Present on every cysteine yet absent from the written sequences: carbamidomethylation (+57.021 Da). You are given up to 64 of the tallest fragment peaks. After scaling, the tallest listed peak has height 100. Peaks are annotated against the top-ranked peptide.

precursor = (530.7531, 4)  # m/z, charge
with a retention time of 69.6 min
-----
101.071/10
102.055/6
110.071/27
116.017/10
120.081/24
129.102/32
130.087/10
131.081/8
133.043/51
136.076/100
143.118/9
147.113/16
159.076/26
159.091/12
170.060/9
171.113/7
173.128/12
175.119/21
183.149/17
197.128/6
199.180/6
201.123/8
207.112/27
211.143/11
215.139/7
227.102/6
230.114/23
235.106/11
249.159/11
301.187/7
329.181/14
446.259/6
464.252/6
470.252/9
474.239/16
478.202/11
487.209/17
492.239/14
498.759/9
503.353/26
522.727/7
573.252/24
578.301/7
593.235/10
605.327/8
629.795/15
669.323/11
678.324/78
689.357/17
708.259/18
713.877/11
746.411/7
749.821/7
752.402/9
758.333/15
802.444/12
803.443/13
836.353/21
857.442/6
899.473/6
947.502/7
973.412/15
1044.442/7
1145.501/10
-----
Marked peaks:
- y1 +R, 175.119
- y3 +CE[Methyl], 478.202
- y4 +D, 593.235
- y5 +D, 708.259
- y6 +K, 836.353
- y7 +H, 973.412
- y7++, 487.209
- y8 +A, 1044.442
- y8++, 522.727
- y9 +T, 1145.501
- y9++, 573.252
- y10++ +L, 629.795
- y11++ +P, 678.324
- y12++ +C, 758.333
- b2 +TG, 159.076
- b3 +A, 230.114
- b4 +V, 329.181
- b5 +Y, 492.239
- b6 +L, 605.327
- y11-H2O++, 669.323
- y12-NH3++, 749.821
- b5-H2O, 474.239
- a2, 131.081
- a4, 301.187
- a5, 464.252
- int AV-CO, 143.118
- int AV, 171.113
- int PL-CO, 183.149
- int LT-H2O, 197.128
- int PL, 211.143
- int LT, 215.139
- H immonium, 110.071
- C(cam) immonium, 133.043
- Y immonium, 136.076
Likeliest peptide: TGAVYLCPLTAHKDDCE[Methyl]R
Match confidence: favoured
Alternatives: TGAVYLCPLTAHKDD[Methyl]CER (outside chance)
These differ only in where the modification sits.
Species: Mus musculus

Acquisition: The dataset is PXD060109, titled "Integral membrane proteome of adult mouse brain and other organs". Source species: Mus musculus. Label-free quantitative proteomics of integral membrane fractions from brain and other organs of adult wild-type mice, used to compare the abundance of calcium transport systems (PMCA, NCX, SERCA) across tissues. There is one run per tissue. Membrane preparations extracted with 100 mM Na2CO3 pH 11, pellets solubilized in ComplexioLyte91, short SDS-PAGE, in-gel tryptic digestion; nanoLC C18 reversed-phase, LTQ Orbitrap XL (also Q Exactive HF-X), label-free quantification. Conditions of this sample: genotype: wild type; material: lung; extract: integral membrane fraction (carbonate-extracted); time: adult. The peptides come from proteins digested with trypsin.